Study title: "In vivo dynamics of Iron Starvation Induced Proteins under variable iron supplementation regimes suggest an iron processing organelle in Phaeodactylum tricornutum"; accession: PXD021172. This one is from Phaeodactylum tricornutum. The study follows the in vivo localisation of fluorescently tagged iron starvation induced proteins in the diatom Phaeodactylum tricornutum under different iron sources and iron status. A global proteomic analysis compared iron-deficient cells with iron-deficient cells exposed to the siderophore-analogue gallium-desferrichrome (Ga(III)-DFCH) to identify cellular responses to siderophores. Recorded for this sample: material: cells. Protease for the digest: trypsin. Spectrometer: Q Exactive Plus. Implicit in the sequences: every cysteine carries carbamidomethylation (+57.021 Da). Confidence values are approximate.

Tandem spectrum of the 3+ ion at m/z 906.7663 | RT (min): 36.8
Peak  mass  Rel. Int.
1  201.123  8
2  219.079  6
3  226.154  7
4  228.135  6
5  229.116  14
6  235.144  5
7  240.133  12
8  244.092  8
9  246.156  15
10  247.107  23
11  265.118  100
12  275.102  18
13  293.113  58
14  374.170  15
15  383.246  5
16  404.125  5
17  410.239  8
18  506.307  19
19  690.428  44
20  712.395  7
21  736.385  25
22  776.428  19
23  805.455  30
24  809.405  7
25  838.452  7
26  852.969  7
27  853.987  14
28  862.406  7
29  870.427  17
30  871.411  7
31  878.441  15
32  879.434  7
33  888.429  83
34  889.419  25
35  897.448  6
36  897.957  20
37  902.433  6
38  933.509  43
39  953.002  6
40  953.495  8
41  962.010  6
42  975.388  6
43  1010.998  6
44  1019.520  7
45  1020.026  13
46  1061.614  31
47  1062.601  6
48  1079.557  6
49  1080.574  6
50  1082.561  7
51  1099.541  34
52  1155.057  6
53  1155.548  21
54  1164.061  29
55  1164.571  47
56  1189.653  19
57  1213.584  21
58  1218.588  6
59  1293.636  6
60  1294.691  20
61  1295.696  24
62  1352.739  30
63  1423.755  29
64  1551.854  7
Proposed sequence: EYVECDQNEKAYQKQDAIFIAR
Estimated probability: 0.99
Molecular formula: C118H180N32O40S; Calculated mass: 2717.2755 Da; Cleavages seen: 15 of 21; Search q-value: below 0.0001; Measured neutral mass: 2717.277 Da; Stretches of unproven order: E1-Y2, Q7-E9, A17-I18, F19-I20, A21-R22
Peak labels:
- 201.12: int VE-CO
- 229.12: int VE
- 244.09: int DQ
- 246.16: y2
- 265.12: a2
- 275.10: b2-H2O
- 293.11: b2
- 374.17: b3-H2O
- 404.13: int CDQ
- 506.31: y4
- 690.43: y6
- 712.40: y12++
- 776.43: y13++
- 805.46: y7
- 933.51: y8
- 953.00: y16-H2O++
- 953.50: y16-NH3++
- 962.01: y16++
- 1011.00: y17-NH3++
- 1019.52: y17++
- 1020.03: y17++ isotope
- 1061.61: y9
- 1099.54: y18++
- 1155.06: y19-H2O++
- 1155.55: y19-NH3++
- 1164.06: y19++
- 1164.57: y19++ isotope
- 1189.65: y10
- 1213.58: y20++
- 1352.74: y11
- 1423.76: y12
- 1551.85: y13